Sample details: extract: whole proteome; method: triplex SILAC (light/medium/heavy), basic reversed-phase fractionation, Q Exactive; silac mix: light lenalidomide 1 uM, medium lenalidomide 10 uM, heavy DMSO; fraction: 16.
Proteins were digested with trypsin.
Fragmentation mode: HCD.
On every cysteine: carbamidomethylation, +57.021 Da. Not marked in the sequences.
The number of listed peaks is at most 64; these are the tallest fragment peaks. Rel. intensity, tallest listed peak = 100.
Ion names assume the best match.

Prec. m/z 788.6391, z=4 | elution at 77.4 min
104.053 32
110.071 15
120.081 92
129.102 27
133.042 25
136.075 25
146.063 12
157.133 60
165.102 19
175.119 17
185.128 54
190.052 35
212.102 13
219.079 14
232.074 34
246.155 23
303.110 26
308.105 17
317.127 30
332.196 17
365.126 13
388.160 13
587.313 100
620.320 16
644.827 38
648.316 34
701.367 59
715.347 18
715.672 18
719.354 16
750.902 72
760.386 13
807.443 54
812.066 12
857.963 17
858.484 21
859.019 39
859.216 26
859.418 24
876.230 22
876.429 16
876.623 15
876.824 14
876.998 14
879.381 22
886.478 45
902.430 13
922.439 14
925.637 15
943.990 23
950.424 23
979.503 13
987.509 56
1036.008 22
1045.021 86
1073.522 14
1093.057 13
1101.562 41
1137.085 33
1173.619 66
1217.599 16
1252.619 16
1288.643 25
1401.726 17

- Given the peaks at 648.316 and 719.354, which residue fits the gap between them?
  Gap: 71.038 | Match: alanine (A) | Residue mass: 71.037

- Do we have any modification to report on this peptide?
  No, none.

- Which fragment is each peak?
  175.119 [y1 +R]; 246.155 [y2 +A]; 760.386 [y6]; 1173.619 [y10]; 587.313 [y10^2+]; 1288.643 [y11 +D]; 644.827 [y11^2+]; 1401.726 [y12 +L]; 701.367 [y12^2+]; 750.902 [y13^2+ +V]; 807.443 [y14^2+ +L]; 857.963 [y15^2+ +T]; 886.478 [y16^2+ +G]; 943.990 [y17^2+ +D]; 987.509 [y18^2+ +S]; 1045.021 [y19^2+ +D]; 1101.562 [y20^2+ +L]; 1137.085 [y21^2+ +A]; 1252.619 [y23^2+ +AC]; 185.128 [b2 +AL]; 332.196 [b3 +F]; 648.316 [b6 +CGV]; 719.354 [b7 +A]; 879.381 [b8 +C]; 950.424 [b9 +A]; 1036.008 [y19-18^2+]; 1093.057 [y20-17^2+]; 157.133 [a2]; 620.320 [a6]; 232.074 [internal-AC]; 303.110 [internal-ACA]; 308.105 [internal-FC]; 317.127 [internal-CGV]; 365.126 [internal-FCG]; 120.081 [Imm-F]; 133.042 [Imm-C(cam)]

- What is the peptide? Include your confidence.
  ALFCGVACALDSDGTLVLDPTSKQEKEAR (0.99)